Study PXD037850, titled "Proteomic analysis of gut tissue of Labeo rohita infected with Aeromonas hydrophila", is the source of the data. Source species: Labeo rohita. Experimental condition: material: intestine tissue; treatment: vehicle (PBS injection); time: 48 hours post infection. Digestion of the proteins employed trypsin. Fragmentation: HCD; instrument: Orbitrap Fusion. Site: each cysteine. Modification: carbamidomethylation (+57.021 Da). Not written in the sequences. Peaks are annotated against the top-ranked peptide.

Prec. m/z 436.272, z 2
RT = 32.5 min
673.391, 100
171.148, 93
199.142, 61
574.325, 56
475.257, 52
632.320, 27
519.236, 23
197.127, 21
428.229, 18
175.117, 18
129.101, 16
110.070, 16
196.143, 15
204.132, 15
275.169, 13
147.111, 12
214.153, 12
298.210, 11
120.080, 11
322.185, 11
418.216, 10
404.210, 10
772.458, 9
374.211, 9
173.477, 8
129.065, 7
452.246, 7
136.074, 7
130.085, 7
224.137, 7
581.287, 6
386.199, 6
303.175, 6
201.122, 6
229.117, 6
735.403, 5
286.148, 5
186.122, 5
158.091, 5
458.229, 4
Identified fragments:
175.117  y1+ +R
303.175  y3+ +GA
374.211  y4+ +A
475.257  y5+ +T
574.325  y6+ +V
673.391  y7+ +V
772.458  y8+ +V
199.142  b2+ +VV
298.210  b3+ +V
158.091  y1-NH3+
286.148  y3-NH3+
458.229  y5-NH3+
171.148  a2+
129.065  internal AG
201.122  internal VT
Hits:
#1 VVVVTAGAR [high]
Matched intensity: 60% | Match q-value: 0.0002 | Precursor neutral mass: 870.529 Da
Looks chimeric with: QILDEAGK (2+), giving y1+ 147.111, y2+ 204.132, y3+ 275.169, y4+ 404.210, y5+ 519.236, y6+ 632.320